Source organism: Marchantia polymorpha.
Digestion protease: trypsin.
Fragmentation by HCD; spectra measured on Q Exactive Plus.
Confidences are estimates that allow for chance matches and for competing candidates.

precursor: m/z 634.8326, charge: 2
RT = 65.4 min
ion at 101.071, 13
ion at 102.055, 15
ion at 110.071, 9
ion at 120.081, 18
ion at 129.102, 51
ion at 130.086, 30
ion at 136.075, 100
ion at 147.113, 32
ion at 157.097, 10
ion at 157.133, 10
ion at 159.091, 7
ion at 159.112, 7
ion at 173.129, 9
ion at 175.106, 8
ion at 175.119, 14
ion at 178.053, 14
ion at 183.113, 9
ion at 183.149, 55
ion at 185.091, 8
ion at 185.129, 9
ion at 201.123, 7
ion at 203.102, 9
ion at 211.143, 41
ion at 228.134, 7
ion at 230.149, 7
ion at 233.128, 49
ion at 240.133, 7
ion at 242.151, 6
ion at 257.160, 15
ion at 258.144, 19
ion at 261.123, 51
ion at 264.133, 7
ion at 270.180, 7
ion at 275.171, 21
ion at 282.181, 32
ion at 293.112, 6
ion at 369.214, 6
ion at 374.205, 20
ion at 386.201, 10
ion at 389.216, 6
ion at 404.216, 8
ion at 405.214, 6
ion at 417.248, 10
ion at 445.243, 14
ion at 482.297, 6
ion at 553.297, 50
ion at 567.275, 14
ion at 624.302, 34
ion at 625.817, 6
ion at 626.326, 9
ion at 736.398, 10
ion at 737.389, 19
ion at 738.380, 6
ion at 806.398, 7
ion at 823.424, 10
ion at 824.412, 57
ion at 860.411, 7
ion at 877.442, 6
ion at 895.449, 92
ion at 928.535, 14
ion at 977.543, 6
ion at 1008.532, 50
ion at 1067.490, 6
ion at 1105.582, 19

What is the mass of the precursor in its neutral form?
1267.651 Da, where the mass equals 2 times (m/z − 1.00728).

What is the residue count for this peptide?
It has 11 residues.

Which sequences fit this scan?
1. YPLASLGYEQK (prob. 0.99)

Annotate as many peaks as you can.
136.075: immonium Y
895.449: y8
824.412: y7
183.149: int. PL-28
129.102: y1-18
261.123: b2
1008.532: y9
553.297: y10^2
233.128: a2
211.143: int. PL
624.302: y5
147.113: y1
282.181: int. PLA
130.086: y1-17
275.171: y2
374.205: b3
258.144: y2-17
1105.582: y10
102.055: immonium E
257.160: y2-18
445.243: b4
567.275: y4
101.071: immonium Q
157.133: int. LA-28
386.201: y3-18
417.248: a4
173.129: int. SL-28
185.129: int. LA
183.113: int. SL-18
404.216: y3
806.398: y7-18
201.123: int. SL
482.297: int. PLASL
625.817: precursor-18^2
369.214: int. PLAS
877.442: y8-18
293.112: int. YE

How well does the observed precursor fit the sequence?
The computed m/z is 634.8297; the error is therefore +4.6 ppm.

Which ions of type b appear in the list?
b2, b3 and b4.

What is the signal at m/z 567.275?
The ion y4 gives the peak at m/z 567.275; it corresponds to the last 4 residues (YEQK), charge 1+.